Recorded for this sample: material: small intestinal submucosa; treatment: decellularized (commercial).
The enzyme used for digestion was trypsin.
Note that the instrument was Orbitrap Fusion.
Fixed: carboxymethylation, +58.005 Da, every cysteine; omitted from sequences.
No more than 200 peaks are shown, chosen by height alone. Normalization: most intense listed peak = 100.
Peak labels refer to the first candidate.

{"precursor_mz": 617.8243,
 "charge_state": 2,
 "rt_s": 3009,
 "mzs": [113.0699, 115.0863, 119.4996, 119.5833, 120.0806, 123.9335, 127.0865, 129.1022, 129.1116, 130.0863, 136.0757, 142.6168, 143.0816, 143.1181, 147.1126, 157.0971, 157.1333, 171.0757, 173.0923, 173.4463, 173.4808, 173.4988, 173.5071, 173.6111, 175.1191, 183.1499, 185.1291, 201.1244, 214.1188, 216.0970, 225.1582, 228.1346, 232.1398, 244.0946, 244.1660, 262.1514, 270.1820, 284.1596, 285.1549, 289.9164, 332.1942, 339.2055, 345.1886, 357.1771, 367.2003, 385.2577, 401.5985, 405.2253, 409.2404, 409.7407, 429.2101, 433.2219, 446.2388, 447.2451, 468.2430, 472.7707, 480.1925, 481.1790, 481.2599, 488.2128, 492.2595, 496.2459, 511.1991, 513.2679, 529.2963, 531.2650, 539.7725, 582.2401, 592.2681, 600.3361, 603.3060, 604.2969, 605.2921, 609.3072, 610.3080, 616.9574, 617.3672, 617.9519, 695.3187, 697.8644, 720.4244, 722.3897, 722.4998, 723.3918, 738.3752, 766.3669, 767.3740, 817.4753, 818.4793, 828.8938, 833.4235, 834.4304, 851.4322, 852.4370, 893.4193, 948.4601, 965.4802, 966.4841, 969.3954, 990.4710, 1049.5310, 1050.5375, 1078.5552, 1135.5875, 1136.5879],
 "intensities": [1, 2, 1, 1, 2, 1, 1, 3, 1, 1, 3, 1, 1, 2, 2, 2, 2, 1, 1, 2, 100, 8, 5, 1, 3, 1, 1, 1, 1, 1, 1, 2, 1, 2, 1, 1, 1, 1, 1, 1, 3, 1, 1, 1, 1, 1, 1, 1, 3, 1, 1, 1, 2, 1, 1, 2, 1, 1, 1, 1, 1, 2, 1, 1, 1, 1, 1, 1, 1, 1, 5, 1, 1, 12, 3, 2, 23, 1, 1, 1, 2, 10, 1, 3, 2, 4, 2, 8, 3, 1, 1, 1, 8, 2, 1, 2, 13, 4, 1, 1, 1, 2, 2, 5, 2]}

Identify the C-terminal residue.
Residue: lysine (K).

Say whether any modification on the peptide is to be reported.
The answer is no.

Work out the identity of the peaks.
mz,ion
147.1126,y1
332.1942,y3
446.2388,y4
609.3072,y5
722.3897,y6
851.4322,y7
965.4802,y8
1078.5552,y9
1135.5875,y10
157.0971,b2
270.1820,b3
513.2679,b5
130.0863,y1-17
429.2101,y4-17
592.2681,y5-17
833.4235,y7-18
948.4601,y8-17
531.2650,y9-17^2
367.2003,b4-17
496.2459,b5-17
129.1022,a2
357.1771,LNE internal
136.0757,immonium Y
447.2451,y4+i
610.3080,y5+i
723.3918,y6+i
834.4304,y7-18+i
852.4370,y7+i
966.4841,y8+i
1136.5879,y10+i

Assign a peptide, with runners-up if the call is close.
VGLNELYNGQK [secure, 99%]

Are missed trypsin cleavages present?
None were missed.